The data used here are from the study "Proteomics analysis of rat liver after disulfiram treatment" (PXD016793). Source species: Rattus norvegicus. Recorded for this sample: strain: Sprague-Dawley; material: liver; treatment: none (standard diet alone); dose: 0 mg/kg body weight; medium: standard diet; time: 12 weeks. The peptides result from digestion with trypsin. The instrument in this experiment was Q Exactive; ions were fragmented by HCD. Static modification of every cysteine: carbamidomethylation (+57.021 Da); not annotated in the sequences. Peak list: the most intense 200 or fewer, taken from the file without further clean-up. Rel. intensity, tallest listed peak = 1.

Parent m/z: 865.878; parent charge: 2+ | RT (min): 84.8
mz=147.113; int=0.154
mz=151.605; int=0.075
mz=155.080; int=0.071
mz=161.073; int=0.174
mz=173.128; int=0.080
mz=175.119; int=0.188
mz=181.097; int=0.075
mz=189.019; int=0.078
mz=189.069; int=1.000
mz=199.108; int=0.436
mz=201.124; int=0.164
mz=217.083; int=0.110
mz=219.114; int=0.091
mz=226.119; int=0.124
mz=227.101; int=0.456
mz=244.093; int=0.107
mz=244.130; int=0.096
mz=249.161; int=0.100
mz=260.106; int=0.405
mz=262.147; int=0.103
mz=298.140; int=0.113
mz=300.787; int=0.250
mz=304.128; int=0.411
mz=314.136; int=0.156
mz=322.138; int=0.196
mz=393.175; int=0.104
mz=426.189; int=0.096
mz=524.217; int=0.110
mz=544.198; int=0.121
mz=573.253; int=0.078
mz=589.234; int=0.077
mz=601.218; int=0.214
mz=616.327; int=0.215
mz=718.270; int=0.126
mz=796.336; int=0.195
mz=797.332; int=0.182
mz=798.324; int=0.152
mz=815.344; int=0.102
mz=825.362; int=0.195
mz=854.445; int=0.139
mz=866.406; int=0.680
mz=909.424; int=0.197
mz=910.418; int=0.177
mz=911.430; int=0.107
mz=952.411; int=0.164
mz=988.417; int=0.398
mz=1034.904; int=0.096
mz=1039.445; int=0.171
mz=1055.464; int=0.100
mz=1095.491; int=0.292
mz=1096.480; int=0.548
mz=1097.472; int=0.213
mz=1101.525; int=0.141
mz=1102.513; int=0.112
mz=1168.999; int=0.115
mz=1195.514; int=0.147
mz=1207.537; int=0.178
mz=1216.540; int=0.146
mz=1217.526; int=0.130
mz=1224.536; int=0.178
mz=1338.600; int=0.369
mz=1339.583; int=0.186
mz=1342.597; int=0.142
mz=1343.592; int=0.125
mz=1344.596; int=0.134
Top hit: SSFANQ[Deamidated]GEICLCTSR
Certainty: speculative
Precursor neutral mass: 1729.741 Da
Identified fragments:
m/z 175.119: y1
m/z 262.147: y2
m/z 304.128: b3-H2O
m/z 322.138: b3
m/z 393.175: b4
m/z 796.336: y6
m/z 797.332: y6 M+1
m/z 909.424: y7
m/z 1095.491: y9
m/z 1224.536: y10
m/z 1338.600: y11